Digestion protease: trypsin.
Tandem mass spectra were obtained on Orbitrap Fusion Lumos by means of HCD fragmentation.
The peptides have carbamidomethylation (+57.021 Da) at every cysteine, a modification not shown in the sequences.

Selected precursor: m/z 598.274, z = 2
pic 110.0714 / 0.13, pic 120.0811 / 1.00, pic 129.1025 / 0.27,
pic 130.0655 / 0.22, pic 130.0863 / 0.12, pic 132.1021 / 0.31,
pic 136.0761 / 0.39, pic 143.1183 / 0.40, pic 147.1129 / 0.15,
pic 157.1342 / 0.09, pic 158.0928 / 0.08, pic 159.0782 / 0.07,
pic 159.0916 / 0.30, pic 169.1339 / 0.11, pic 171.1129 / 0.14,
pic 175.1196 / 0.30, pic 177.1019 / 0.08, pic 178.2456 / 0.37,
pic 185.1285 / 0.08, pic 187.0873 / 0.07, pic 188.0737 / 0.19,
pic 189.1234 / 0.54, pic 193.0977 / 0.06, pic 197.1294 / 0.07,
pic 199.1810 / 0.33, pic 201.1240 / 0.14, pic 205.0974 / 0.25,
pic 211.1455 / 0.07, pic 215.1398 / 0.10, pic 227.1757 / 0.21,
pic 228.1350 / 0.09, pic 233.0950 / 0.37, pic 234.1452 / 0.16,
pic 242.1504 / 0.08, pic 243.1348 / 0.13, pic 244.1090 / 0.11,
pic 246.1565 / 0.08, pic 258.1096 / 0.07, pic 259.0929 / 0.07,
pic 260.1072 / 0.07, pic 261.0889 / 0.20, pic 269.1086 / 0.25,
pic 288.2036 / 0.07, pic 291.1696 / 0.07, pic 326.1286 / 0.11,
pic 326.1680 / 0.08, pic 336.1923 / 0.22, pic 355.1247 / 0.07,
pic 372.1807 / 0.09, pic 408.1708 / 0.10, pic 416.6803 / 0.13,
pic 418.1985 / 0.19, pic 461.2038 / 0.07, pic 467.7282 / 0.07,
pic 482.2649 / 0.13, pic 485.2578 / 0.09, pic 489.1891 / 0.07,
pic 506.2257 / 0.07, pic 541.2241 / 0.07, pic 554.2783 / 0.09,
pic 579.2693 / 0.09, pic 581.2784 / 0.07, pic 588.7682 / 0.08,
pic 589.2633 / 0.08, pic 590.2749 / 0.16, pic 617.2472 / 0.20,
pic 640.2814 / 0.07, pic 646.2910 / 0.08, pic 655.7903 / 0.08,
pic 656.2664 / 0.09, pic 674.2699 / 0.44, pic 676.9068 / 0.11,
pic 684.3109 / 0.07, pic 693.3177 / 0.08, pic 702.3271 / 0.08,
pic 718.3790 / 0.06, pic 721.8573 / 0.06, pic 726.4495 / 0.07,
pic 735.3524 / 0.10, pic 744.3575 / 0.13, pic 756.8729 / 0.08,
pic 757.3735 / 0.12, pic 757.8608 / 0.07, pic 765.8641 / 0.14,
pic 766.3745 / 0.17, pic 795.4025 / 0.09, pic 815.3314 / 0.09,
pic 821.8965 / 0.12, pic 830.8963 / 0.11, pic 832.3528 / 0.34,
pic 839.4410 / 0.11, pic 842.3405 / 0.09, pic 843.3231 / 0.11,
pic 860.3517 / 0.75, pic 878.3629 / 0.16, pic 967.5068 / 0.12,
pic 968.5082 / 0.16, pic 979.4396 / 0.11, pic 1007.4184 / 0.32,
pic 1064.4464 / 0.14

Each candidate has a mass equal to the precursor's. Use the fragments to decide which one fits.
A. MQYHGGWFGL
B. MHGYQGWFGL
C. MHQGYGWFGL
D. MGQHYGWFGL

MHGYQGWFGL, listed as B. Matching b and y ions: 9 for A, 11 for B, 9 for C and 8 for D.

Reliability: confident, 99%
Fragment ions:
| m/z | ion |
|---|---|
| 132.1021 | y(1) |
| 189.1234 | y(2) |
| 336.1923 | y(3) |
| 269.1086 | b(2) |
| 326.1286 | b(3) |
| 489.1891 | b(4) |
| 617.2472 | b(5) |
| 674.2699 | b(6) |
| 860.3517 | b(7) |
| 1007.4184 | b(8) |
| 1064.4464 | b(9) |
| 171.1129 | y(2)-18 |
| 656.2664 | b(6)-18 |
| 842.3405 | b(7)-18 |
| 843.3231 | b(7)-17 |
| 832.3528 | a(7) |
| 589.2633 | p-18^2 |
| 110.0714 | imm. H |
| 120.0811 | imm. F |
| 136.0761 | imm. Y |
| 159.0916 | imm. W |